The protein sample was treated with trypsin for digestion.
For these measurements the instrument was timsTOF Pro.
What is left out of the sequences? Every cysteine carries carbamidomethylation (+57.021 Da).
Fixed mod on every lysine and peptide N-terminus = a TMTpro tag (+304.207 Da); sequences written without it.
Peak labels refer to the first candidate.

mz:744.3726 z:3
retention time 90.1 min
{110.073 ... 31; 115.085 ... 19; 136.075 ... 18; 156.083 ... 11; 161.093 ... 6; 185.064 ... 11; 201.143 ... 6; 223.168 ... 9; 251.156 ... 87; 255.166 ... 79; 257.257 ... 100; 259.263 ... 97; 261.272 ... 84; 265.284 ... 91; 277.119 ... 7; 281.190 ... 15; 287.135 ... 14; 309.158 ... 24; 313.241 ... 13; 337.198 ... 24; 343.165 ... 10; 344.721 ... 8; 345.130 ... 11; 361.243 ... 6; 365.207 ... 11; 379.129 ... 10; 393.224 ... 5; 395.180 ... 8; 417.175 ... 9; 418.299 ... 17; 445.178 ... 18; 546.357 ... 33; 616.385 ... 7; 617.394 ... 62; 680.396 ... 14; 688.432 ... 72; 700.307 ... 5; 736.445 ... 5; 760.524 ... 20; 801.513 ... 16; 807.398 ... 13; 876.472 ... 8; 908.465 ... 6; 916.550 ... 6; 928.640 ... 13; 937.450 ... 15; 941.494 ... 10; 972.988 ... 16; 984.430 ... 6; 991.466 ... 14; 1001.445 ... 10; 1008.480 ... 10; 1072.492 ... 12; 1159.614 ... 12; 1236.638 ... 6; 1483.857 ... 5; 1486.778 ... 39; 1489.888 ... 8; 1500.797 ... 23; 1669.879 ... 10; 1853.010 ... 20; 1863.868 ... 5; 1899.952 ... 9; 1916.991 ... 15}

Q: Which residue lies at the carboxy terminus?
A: N, asparagine.

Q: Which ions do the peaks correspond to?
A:
* 287.14 = y3 +PGN
* 1001.45 = y10
* 1072.49 = y11 +A
* 418.30 = b1 +L
* 546.36 = b2 +Q
* 617.39 = b3 +A
* 688.43 = b4 +A
* 801.51 = b5 +L
* 916.55 = b6 +D
* 1159.61 = b8 +NE
* 1500.80 = b12
* 908.47 = b15²⁺ +PAM[Oxidation]
* 972.99 = b16²⁺ +E
* 937.45 = y10-CH4SO
* 984.43 = y10-NH3
* 1008.48 = y11-CH4SO
* 445.18 = internal PAM[Oxidation]E

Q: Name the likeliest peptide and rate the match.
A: LQAALDNEAGGRPAM[Oxidation]EPGN
Chance of being right: 0.95
Other contenders: none found